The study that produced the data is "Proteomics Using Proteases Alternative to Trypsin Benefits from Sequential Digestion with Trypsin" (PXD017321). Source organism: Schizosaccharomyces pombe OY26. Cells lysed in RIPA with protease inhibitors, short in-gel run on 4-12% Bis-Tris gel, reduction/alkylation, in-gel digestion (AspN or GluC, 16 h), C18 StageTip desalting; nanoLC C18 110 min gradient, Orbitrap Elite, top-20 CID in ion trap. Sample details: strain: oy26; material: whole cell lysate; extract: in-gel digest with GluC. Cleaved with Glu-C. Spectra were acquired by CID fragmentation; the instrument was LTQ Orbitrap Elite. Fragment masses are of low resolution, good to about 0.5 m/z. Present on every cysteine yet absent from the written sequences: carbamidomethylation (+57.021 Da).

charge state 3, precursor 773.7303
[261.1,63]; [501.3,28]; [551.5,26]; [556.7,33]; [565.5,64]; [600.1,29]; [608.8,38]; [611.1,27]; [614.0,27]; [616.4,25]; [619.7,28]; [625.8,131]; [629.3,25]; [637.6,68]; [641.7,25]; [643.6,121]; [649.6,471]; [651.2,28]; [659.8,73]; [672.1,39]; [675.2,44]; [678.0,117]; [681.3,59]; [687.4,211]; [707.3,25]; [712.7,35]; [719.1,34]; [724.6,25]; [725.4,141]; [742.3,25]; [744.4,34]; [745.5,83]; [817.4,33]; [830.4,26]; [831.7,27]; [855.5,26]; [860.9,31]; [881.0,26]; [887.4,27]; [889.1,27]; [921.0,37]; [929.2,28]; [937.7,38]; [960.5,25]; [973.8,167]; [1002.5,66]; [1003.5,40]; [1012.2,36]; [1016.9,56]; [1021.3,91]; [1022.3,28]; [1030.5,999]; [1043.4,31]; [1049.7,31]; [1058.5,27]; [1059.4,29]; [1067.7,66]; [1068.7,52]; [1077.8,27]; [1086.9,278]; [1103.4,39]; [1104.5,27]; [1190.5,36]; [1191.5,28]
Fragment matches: [(1030.5, "b21^2+"), (649.6, "b20^3+"), (1086.9, "b22^2+"), (687.4, "b21^3+ or b15^2+"), (973.8, "b20^2+"), (625.8, "b19^3+"), (643.6, "b20-H2O^3+ or b20-NH3^3+"), (1021.3, "b21-H2O^2+ or b21-NH3^2+"), (745.5, "b16^2+"), (1067.7, "y21^2+"), (1002.5, "y9"), (261.1, "y2"), (1003.5, "y9 iso1"), (1103.4, "y10"), (608.8, "b13^2+"), (1190.5, "y11"), (744.4, "b7"), (1191.5, "y11 iso1"), (501.3, "b5"), (1058.5, "b11"), (1104.5, "y10 iso1"), (830.4, "y7"), (629.3, "b6"), (960.5, "y19^2+")]
Assignment: GKTLTKDLGGSASTGDFTHAILE 0.99
PTMs: none | Elemental formula: C100H163N27O36 | Calculated monoisotopic mass: 2318.1754 Da | Bond coverage: 14 of 22 | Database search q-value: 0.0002 | From protein: Isocitrate dehydrogenase [NAD] subunit 1, mitochondrial (idh1, O13696) | Species: Schizosaccharomyces pombe | Observed mass: 2318.169 Da | Order not fixed by the main ion series: G1-K2, T3-L4, L8-S11, G15-D16, F17-H19